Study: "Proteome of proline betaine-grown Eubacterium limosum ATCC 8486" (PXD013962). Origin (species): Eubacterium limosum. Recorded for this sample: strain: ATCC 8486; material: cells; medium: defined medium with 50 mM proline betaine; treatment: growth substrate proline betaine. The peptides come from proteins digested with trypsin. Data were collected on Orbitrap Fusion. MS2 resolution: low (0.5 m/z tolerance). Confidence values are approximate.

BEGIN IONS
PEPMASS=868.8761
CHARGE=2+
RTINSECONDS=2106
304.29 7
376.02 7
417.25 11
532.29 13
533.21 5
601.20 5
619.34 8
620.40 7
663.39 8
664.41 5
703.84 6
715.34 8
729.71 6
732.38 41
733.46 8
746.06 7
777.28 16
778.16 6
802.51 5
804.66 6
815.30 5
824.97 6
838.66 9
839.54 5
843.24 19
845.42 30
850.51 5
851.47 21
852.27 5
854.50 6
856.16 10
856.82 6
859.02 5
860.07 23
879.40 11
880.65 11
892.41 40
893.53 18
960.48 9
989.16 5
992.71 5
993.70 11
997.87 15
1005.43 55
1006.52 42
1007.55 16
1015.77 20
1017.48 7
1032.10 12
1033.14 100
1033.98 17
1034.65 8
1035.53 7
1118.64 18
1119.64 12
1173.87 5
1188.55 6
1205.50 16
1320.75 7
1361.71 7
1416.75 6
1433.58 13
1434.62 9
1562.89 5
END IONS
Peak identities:
mz,ion
304.29,y2 +ER
417.25,y3 +I
532.29,y4 +D
663.39,y5 +M
777.28,y6 +N
892.41,y7 +D
1005.43,y8 +L
1118.64,y9 +I
1361.71,y11 +DQ
746.06,y12++ +E
376.02,b3 +DME
619.34,b5 +DQ
732.38,b6 +I
845.42,b7 +L
960.48,b8 +D
1205.50,b10 +NM
1433.58,b12 +DI
802.51,y13-H2O++
601.20,b5-H2O
715.34,b6-NH3
1188.55,b10-NH3
860.07,parent-H2O++
533.21,y4 M+1
733.46,b6 M+1
778.16,y6 M+1
893.53,y7 M+1
1006.52,y8 M+1
1119.64,y9 M+1
1434.62,b12 M+1
Call: DMEDQILDNMDIER (0.99)
Explained intensity: 53%
Cleavages seen: 10 of 13
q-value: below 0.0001
Observed mass: 1735.738 Da
Residues whose order the peaks leave open: D1-M2, D4-Q5, E13-R14